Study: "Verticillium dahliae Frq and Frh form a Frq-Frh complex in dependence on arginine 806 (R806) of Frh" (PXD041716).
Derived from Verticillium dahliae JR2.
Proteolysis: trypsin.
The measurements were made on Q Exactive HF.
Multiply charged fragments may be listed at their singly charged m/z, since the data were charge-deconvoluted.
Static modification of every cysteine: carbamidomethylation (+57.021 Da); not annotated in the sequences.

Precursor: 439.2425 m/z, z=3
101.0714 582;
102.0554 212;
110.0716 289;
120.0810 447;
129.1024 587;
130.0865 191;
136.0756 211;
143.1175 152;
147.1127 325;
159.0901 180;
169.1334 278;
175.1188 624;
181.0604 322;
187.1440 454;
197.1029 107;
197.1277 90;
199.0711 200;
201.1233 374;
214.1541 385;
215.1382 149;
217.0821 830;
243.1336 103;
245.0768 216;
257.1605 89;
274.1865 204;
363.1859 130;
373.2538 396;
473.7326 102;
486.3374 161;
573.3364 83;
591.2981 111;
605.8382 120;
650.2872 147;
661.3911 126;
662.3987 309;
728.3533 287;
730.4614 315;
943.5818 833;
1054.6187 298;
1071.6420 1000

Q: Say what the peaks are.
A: Q immonium (101.07), E immonium (102.06), F immonium (120.08), y1 (175.12), a2 (217.08), b2 (245.08), y2-NH3 (257.16), y2 (274.19), y3 (373.25), y4 (486.34), y6 (730.46), y8 (943.58), y9-NH3 (1054.62), y9 (1071.64)

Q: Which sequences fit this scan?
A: DEQGRPFIVVR
How sure: very strong, 99%

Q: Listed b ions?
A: b2.

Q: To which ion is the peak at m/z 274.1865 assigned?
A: At m/z 274.1865: y2, corresponding to the last 2 residues (VR), charge 1+.